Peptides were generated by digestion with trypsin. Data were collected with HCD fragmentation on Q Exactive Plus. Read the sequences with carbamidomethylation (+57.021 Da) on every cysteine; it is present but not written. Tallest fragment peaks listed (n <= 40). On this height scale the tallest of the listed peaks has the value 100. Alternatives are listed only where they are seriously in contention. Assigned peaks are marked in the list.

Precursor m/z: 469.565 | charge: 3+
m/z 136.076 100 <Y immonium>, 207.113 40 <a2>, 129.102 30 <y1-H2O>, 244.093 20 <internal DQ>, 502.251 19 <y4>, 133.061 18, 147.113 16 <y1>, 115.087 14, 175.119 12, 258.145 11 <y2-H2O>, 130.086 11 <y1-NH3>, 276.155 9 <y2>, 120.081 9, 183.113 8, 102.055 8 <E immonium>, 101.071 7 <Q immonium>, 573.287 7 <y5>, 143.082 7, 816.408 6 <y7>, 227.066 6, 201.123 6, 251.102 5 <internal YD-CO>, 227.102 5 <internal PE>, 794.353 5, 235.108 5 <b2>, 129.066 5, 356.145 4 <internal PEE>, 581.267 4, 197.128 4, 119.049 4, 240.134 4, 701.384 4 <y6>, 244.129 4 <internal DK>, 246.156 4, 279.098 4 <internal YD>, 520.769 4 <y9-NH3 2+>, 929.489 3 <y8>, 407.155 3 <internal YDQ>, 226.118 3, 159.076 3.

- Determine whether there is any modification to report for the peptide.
  No, none to report.

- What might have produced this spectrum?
  AYDQIDKAPEEK [near certain, 99%]

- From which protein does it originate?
  Elongation factor Tu (tuf_1, A0A9W6GUG1, Methylocystis echinoides), residues 46 to 57 (other genes whose proteins hold it: 2).

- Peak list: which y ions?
  y1, y2, y4, y5, y6, y7 and y8.

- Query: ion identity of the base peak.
  The identity of the m/z 136.076 peak is Y immonium: the immonium ion of tyrosine.